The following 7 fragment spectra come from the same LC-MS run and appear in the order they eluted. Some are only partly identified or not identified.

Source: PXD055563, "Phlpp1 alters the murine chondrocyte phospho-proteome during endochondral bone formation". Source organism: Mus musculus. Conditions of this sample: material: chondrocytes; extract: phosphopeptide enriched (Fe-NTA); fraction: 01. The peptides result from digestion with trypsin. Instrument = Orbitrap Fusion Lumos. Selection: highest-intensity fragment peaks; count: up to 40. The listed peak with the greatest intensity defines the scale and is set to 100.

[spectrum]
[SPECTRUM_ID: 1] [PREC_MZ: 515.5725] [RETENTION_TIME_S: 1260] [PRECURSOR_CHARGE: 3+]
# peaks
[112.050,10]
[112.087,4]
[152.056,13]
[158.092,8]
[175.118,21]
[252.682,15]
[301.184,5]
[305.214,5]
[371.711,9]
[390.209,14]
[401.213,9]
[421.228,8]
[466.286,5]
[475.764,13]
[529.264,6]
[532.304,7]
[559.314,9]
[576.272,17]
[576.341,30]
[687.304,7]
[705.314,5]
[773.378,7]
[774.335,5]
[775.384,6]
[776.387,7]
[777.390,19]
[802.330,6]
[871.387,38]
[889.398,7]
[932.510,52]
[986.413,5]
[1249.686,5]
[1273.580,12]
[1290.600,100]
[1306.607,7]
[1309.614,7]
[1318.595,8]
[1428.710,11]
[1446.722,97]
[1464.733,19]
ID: (+304.21)-RDPS(+79.97)EGEASGR 99%
PTMs: a TMTpro tag on the N-terminus and phosphorylation on S4
Fragment assignments: Imm-R-NH3 at 112.087, y1-NH3 at 158.092, y1 at 175.118, cleaved tag at 305.214, b4-H3PO4^2+ at 371.711, y4 at 390.209, b7-H3PO4^2+ at 529.264, b2-NH3 at 559.314, y6 at 576.272, b2 at 576.341, y7-H2O at 687.304, y7 at 705.314, y8-H3PO4 at 774.335, y9-H3PO4 at 871.387, y10-H3PO4 at 986.413

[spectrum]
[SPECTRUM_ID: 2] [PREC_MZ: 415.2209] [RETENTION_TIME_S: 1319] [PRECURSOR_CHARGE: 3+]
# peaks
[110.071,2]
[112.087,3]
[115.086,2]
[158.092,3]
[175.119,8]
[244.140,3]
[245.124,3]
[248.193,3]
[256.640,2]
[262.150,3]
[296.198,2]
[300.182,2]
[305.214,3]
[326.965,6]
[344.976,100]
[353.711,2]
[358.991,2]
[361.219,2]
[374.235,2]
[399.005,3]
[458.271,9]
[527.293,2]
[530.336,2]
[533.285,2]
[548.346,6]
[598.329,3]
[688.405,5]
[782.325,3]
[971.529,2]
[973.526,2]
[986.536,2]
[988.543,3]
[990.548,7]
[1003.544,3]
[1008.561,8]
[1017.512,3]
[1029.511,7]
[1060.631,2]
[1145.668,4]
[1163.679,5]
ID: (+304.21)-SRAS(+79.97)PVSR 98%
PTMs: a TMTpro tag on the N-terminus and phosphorylation on S4
Fragment assignments: Imm-R-NH3 at 112.087, y1-NH3 at 158.092, y1 at 175.119, y2-H2O at 244.140, y2-NH3 at 245.124, y2 at 262.150, cleaved tag at 305.214, y3 at 361.219, y4 at 458.271, y5-H3PO4 at 527.293, b2-H2O at 530.336, b2 at 548.346, y6-H3PO4 at 598.329, b4-H3PO4 at 688.405

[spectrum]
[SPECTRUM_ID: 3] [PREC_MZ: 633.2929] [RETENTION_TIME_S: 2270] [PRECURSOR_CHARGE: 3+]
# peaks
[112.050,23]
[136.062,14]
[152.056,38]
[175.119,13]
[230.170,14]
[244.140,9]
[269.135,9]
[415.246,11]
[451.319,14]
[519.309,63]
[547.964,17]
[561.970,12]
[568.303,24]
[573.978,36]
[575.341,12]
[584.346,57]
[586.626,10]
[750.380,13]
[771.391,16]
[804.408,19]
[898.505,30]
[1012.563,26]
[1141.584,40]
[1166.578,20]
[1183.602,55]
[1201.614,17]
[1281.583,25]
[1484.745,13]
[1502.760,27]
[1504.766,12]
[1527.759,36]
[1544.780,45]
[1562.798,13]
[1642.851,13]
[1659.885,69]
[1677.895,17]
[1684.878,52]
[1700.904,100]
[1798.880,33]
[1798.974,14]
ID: (+304.21)-VDGPRS(+79.97)PSYGRS(+79.97)R 60%; alternatively (+304.21)-VDGPRS(+79.97)PS(+79.97)YGRSR 25%
The doubt is over which residue is modified.
Fragment assignments (top candidate): y1 at 175.119, y2-H3PO4 at 244.140, b5^2+ at 415.246, b2 at 519.309, y7-H3PO4 at 804.408, b6-H3PO4 at 898.505, y11-H3PO4 at 1281.583

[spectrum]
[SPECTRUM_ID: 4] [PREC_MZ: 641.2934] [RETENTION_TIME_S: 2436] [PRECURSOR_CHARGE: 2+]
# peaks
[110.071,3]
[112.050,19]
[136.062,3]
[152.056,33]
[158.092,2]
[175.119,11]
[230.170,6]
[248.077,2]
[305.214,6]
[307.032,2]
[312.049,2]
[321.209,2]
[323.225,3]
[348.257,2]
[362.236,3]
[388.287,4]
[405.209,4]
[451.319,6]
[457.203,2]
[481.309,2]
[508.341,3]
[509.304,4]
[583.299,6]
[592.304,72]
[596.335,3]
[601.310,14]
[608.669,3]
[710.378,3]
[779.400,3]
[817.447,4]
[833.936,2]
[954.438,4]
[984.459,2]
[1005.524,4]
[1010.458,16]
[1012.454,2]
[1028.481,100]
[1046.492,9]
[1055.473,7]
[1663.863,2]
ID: (+304.21)-GFSNS(+79.97)TER 98%
PTMs: a TMTpro tag on the N-terminus and phosphorylation on S5
Fragment assignments: y1-NH3 at 158.092, y1 at 175.119, cleaved tag at 305.214, b1 at 362.236, y3 at 405.209, a2 at 481.309, b2 at 509.304, parent-H3PO4^2+ at 592.304, b3 at 596.335, b4 at 710.378, b5-H3PO4 at 779.400

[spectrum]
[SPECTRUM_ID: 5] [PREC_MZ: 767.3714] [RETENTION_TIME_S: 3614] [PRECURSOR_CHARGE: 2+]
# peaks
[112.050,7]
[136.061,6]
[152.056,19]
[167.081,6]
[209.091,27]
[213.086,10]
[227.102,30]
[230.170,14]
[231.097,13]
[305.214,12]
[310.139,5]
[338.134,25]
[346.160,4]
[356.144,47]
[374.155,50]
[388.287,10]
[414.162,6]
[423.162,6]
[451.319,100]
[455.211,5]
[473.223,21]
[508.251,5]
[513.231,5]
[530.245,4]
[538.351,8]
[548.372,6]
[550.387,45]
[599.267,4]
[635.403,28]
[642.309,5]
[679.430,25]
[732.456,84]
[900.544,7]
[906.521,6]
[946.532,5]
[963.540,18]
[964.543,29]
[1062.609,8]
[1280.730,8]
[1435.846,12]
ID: (+42.01)-TTEVGS(+79.97)ASEVK(+304.21) 75%; alternatively (+42.01)-TTEVGSAS(+79.97)EVK(+304.21) 20%
The doubt is over which residue is modified.
Fragment assignments (top candidate): int TE-H2O at 213.086, b2-H2O at 227.102, int TE at 231.097, cleaved tag at 305.214, a3 at 346.160, b3-H2O at 356.144, b3 at 374.155, y1 at 451.319, b4-H2O at 455.211, b4 at 473.223, b5 at 530.245, y2 at 550.387, b6-H3PO4 at 599.267, y3 at 679.430, y6-H3PO4 at 906.521, y7-H3PO4 at 963.540, y8-H3PO4 at 1062.609

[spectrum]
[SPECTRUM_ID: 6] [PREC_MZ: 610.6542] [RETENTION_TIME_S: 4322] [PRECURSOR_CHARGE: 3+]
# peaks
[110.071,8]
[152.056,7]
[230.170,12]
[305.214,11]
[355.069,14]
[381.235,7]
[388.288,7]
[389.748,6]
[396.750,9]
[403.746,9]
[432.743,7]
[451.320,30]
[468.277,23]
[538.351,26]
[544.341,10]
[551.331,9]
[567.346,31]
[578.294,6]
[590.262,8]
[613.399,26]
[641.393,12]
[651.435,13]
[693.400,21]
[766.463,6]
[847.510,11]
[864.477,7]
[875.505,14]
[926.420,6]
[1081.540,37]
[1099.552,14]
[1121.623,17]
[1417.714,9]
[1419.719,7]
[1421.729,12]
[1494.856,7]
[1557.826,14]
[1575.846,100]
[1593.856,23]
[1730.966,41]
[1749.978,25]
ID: (+304.21)-RYS(+79.97)LC(+57.02)DISK(+304.21) 99%
PTMs: a TMTpro tag on the N-terminus, phosphorylation on S3, carbamidomethylation on C5 and a TMTpro tag on K9
Fragment assignments: cleaved tag at 305.214, b4-H3PO4^2+ at 403.746, y1 at 451.320, y2 at 538.351, b6^2+ at 590.262, y3 at 651.435, b3-H3PO4 at 693.400, y4 at 766.463, b6-H3PO4 at 1081.540

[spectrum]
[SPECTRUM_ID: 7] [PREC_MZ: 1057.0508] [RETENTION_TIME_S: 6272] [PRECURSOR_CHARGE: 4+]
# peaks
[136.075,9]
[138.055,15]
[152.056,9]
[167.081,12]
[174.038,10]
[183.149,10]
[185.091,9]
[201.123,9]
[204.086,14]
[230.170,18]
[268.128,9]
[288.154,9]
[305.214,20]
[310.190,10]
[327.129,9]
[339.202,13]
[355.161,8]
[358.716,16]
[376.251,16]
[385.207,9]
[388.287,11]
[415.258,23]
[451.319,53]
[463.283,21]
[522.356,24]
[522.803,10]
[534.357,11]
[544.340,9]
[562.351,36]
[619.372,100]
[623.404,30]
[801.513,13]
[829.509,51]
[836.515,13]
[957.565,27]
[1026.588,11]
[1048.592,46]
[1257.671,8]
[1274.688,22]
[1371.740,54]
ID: (+304.21)-ASVGPLQSGSSVTPSIS(+79.97)PSTSTLQLSPPEPDNVTAK(+304.21) 20%; alternatively (+304.21)-ASVGPLQSGSSVT(+79.97)PSISPSTSTLQLSPPEPDNVTAK(+304.21) 15%; alternatively (+304.21)-ASVGPLQSGSSVTPSISPSTSTLQLS(+79.97)PPEPDNVTAK(+304.21) 15%; alternatively (+304.21)-ASVGPLQSGS(+79.97)SVTPSISPSTSTLQLSPPEPDNVTAK(+304.21) 10%
The doubt is over which residue is modified.
Fragment assignments (top candidate): int PS-H2O at 167.081, int PS at 185.091, int VT at 201.123, int SVT at 288.154, cleaved tag at 305.214, int PDN at 327.129, int PLQ at 339.202, b1 at 376.251, int SVTP at 385.207, y1 at 451.319, b2 at 463.283, y2 at 522.356, a3 at 534.357, b3-H2O at 544.340, b3 at 562.351, b4 at 619.372, y3 at 623.404, a6 at 801.513, b6 at 829.509, y5 at 836.515, b7 at 957.565, b8-H2O at 1026.588, y7 at 1048.592, b11-H2O at 1257.671, y9 at 1274.688, y10 at 1371.740